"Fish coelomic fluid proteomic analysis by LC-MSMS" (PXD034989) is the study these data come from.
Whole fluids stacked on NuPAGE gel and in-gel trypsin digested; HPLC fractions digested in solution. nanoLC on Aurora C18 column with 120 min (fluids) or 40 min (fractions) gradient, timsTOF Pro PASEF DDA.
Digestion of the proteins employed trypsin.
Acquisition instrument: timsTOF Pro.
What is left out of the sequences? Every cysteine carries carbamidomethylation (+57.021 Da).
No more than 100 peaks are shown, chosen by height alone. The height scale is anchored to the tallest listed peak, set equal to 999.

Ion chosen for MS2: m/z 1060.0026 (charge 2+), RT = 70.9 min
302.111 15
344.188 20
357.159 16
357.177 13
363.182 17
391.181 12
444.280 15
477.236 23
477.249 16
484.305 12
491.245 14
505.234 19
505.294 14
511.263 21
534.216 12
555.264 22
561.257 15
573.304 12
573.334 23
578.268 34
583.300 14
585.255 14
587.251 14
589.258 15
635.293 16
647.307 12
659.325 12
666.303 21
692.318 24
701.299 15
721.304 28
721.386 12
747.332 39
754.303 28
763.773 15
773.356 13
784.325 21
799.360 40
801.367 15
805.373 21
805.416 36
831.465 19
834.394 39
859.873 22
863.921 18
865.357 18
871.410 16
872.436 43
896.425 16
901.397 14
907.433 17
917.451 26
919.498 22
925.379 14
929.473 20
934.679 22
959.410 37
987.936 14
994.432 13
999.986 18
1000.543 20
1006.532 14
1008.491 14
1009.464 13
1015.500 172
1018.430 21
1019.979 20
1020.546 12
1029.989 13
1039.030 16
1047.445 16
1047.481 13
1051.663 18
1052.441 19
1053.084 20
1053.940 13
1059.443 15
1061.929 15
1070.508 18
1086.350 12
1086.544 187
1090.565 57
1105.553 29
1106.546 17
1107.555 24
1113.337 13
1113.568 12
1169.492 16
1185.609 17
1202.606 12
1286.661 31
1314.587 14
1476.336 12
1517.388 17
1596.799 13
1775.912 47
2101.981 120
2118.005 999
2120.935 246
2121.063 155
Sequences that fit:
1. NM[+15.9949]DPLNDNVATLLNQSTDK | 0.90
Formula: C86H143N25O35S
Theoretical neutral mass: 2117.9899 Da
Error: +0.3 ppm
Explained intensity: 8%
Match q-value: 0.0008
Observed mass: 2117.991 Da
Peak identities:
m/z 1090.565: y10
m/z 805.416: y7
m/z 578.268: y5
m/z 1286.661: y12-NH3
m/z 692.318: y6
m/z 929.473: y17++
m/z 363.182: y3
m/z 561.257: y5-NH3
m/z 701.299: b6
m/z 587.251: b5
m/z 1314.587: b12